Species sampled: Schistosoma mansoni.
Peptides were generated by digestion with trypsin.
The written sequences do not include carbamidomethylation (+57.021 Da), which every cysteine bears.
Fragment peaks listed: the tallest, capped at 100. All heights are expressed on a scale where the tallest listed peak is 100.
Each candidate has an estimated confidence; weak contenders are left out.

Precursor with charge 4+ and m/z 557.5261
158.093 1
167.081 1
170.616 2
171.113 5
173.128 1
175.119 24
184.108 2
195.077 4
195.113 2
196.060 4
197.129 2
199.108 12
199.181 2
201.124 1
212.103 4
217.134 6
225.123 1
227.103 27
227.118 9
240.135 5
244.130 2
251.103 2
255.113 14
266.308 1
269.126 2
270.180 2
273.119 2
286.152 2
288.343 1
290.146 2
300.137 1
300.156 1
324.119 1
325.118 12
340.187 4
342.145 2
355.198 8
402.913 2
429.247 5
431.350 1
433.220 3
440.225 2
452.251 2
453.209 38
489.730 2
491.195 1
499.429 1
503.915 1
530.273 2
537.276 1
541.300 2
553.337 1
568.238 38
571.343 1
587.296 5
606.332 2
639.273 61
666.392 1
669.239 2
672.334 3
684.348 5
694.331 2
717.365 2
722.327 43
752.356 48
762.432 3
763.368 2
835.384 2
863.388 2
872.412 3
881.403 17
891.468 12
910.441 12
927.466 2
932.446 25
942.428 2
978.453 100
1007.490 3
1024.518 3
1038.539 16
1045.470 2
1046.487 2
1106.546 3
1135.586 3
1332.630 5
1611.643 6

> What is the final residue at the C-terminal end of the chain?
Arginine (R).

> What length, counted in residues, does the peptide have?
Number of residues: 19.

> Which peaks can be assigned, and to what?
175.119 = y1, 290.146 = y2, 453.209 = y3, 568.238 = y4, 639.273 = y5, 752.356 = y6, 881.403 = y7, 978.453 = y8, 489.730 = y8(2+), 1106.546 = y9, 212.103 = b2, 530.273 = b14(3+), 158.093 = y1-NH3, 273.119 = y2-NH3, 863.388 = y7-H2O, 195.077 = b2-NH3, 342.145 = b3-NH3, 184.108 = a2, 195.113 = int(PP), 199.108 = int(PE-CO), 227.103 = int(PE), 286.152 = int(ER), 300.156 = int(IAD), 340.187 = int(PEI), 355.198 = int(PEK), 433.220 = int(FER), 440.225 = int(ERPG), 452.251 = int(PPEK), 684.348 = int(PFERPG)

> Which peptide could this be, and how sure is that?
* NPFERPGPPEKPEIADYDR - confident, 99%